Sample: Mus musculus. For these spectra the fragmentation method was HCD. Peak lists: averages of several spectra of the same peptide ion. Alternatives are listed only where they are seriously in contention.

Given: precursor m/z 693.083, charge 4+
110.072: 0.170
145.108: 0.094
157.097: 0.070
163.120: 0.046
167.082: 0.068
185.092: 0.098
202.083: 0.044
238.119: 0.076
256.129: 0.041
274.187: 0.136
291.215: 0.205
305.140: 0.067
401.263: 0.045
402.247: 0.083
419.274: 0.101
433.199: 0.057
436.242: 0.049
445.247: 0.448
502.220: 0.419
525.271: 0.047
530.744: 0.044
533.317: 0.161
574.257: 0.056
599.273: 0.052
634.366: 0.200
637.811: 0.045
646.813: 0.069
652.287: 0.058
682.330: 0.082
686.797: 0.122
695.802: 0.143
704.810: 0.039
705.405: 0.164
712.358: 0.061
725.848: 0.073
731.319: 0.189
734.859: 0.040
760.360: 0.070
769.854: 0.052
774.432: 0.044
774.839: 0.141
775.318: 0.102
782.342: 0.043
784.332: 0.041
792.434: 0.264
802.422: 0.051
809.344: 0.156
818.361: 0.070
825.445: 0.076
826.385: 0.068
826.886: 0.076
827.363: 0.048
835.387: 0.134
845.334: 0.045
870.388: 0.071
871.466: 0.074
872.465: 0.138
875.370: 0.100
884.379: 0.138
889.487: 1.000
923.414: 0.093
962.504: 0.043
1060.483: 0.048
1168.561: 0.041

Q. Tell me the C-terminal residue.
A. Residue: lysine (K).

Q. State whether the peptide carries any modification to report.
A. The answer is yes: an iTRAQ 4-plex tag on the N-terminus, carbamidomethylation on C1, phosphorylation on S3 and an iTRAQ 4-plex tag on K23.

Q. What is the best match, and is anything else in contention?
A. [iTRAQ4plex]-C[Carbamidomethyl]QS[Phospho]PILHSSSSASSNIPSATNQK[iTRAQ4plex]
Reliability: almost certain

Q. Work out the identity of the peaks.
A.
- 110.072: imm H
- 145.108: intact tag
- 157.097: int(PS-CO)
- 167.082: int(PS-H2O)
- 185.092: int(PS)
- 202.083: int(SN)
- 238.119: int(PSA-H2O)
- 256.129: int(PSA)
- 274.187: y1-NH3
- 291.215: y1
- 305.140: b1
- 401.263: y2-H2O
- 402.247: y2-NH3
- 419.274: y2
- 433.199: b2
- 436.242: y7-H2O++
- 445.247: y7++
- 502.220: b3-H3PO4
- 525.271: b8-H3PO4++
- 530.744: b7++
- 533.317: y3
- 574.257: b8++
- 599.273: b4-H3PO4
- 634.366: y4
- 652.287: b10-H2O++
- 695.802: b11-H2O++
- 704.810: b11++
- 705.405: y5
- 712.358: b5-H3PO4
- 731.319: b12-H2O++
- 734.859: b13-H3PO4++
- 774.839: b13-H2O++
- 792.434: y6
- 825.445: b6-H3PO4
- 827.363: b14++
- 835.387: b15-H3PO4++
- 872.465: y7-NH3
- 875.370: b15-H2O++
- 884.379: b15++
- 889.487: y7
- 923.414: b6
- 962.504: b7-H3PO4
- 1060.483: b7

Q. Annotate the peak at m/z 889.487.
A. The signal at m/z 889.487 is annotated y7: the last 7 residues (PSATNQK), charge 1+.